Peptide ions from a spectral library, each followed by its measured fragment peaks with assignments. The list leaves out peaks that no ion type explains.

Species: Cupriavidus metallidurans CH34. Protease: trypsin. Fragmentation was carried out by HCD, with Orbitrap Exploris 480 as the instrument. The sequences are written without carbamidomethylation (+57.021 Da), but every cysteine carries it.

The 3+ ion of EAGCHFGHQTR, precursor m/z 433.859
158.092 190 y_1-NH3
173.092 217 a_2
175.119 999 y_1
183.076 342 b_2-H2O
271.144 255 y_4 2+
276.167 204 y_2
299.656 112 y_5 2+
342.155 71 int(HFG)
355.116 108 int(GCH)
367.167 86 y_9 3+
373.192 164 y_6 2+
386.220 87 y_3-H2O
387.196 96 y_3-NH3
404.226 425 y_3
427.856 143 prec-H2O 3+
441.719 318 y_7 2+
521.735 73 y_8 2+
537.187 80 b_5-H2O
541.287 143 y_4
550.245 190 y_9 2+
585.766 67 y_10 2+
598.305 540 y_5
741.275 77 b_7-H2O
745.375 544 y_6
882.431 121 y_7
P(correct): 99%